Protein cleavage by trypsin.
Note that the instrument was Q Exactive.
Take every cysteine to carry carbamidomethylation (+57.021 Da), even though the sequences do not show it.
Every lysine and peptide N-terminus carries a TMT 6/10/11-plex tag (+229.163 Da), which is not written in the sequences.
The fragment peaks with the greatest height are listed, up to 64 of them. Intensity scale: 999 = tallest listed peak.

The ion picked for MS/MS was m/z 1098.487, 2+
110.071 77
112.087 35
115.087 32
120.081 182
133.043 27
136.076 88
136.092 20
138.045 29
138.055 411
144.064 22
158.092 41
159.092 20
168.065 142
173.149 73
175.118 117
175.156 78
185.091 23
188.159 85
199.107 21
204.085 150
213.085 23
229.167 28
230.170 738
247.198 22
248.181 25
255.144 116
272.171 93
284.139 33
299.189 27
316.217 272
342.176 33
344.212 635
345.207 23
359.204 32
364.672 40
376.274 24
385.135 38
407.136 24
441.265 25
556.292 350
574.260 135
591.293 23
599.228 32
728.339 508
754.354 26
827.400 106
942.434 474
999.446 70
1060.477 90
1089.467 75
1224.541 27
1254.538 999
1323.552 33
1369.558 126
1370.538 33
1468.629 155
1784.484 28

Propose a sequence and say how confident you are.
NPDGDVN[Deamidated]GPWCYTMSPR
Assignment confidence: confident, 99%

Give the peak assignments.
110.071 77 unknown
112.087 35 immonium R-NH3
115.087 32 unknown
120.081 182 unknown
133.043 27 immonium C(cam)
136.076 88 immonium Y
136.092 20 unknown
138.045 29 unknown
138.055 411 unknown
144.064 22 unknown
158.092 41 y1-NH3
159.092 20 immonium W
168.065 142 unknown
173.149 73 unknown
175.118 117 y1
175.156 78 unknown
185.091 23 int(SP)
188.159 85 unknown
199.107 21 unknown
204.085 150 unknown
213.085 23 int(PD)
229.167 28 unknown
230.170 738 intact tag
247.198 22 unknown
248.181 25 unknown
255.144 116 y2-NH3
272.171 93 y2
284.139 33 int(PW)
299.189 27 unknown
316.217 272 a1
342.176 33 y3-NH3
344.212 635 b1
345.207 23 unknown
359.204 32 y3
364.672 40 unknown
376.274 24 unknown
385.135 38 int(PDGD)
407.136 24 unknown
441.265 25 b2
556.292 350 b3
574.260 135 y5-NH3
591.293 23 y5
599.228 32 int(PDGDVN[Deamidated])
728.339 508 b5
754.354 26 y6
827.400 106 b6
942.434 474 b7
999.446 70 b8
1060.477 90 unknown
1089.467 75 unknown
1224.541 27 unknown
1254.538 999 y10
1323.552 33 unknown
1369.558 126 y11
1370.538 33 unknown
1468.629 155 y12
1784.484 28 unknown